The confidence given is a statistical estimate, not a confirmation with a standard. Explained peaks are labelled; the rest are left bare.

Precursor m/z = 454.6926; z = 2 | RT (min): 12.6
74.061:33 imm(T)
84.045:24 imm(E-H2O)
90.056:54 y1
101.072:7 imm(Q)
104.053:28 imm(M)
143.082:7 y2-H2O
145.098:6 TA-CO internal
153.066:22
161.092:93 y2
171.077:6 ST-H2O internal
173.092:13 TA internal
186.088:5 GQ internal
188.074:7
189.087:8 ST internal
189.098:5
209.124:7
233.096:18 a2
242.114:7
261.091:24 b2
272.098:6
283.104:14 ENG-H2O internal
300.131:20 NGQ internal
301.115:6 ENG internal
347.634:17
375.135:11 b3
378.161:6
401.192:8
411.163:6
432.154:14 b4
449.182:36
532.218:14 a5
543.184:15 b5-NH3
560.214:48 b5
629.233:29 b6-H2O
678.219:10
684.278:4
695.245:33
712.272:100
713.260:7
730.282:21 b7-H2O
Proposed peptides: {"MENGQSTAA": "very strong, 99%"}
Mods: none
Mass error: +0.1 ppm
Matched intensity: 65%
Bond coverage: 6 of 8
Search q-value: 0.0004
From protein: Poly(U)-binding-splicing factor PUF60 (PUF60, Q9UHX1)
Location: 44-52
Observed mass: 907.371 Da

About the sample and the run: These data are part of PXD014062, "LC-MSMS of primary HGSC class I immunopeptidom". Material from Homo sapiens was analysed. Recorded for this sample: material: ovarian tumor tissue; clinical group: high-grade serous ovarian carcinoma; extract: MHC class I immunoprecipitated peptides (W6/32). Protease: none. Instrument of acquisition: Q Exactive HF.